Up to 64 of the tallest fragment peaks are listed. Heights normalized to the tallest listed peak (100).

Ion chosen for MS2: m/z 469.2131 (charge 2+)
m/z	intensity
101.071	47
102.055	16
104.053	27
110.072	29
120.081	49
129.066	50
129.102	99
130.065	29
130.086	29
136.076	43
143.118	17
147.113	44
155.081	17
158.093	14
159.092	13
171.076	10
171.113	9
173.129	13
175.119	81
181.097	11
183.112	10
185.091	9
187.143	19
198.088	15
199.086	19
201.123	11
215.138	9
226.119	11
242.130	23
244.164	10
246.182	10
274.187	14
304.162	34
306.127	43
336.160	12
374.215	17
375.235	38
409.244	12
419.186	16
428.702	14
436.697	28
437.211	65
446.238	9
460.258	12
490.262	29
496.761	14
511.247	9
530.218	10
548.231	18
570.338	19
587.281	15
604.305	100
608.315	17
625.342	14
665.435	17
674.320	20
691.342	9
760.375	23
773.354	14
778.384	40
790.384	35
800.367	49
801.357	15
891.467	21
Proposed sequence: M(ox)WNDTVR
P(correct): 0.99
PTMs: oxidation on M1
Theoretical neutral mass: 936.4124 Da
Share of listed intensity explained: 31%
Bond coverage: 6 of 6
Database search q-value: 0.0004
Peaks accounted for: 104.053 (imm M) | 158.093 (y(1)-NH3) | 159.092 (imm W) | 175.119 (y(1)) | 274.187 (y(2)) | 306.127 (a(2)) | 375.235 (y(3)) | 437.211 (p-CH4SO++) | 490.262 (y(4)) | 587.281 (y(5)-NH3) | 604.305 (y(5)) | 773.354 (y(6)-NH3) | 790.384 (y(6))

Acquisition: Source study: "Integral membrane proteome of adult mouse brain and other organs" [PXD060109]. The sample under study is from Mus musculus. Experimental condition: genotype: wild type; material: forebrain; extract: integral membrane fraction (carbonate-extracted); time: adult. Proteins were subjected to digestion with trypsin.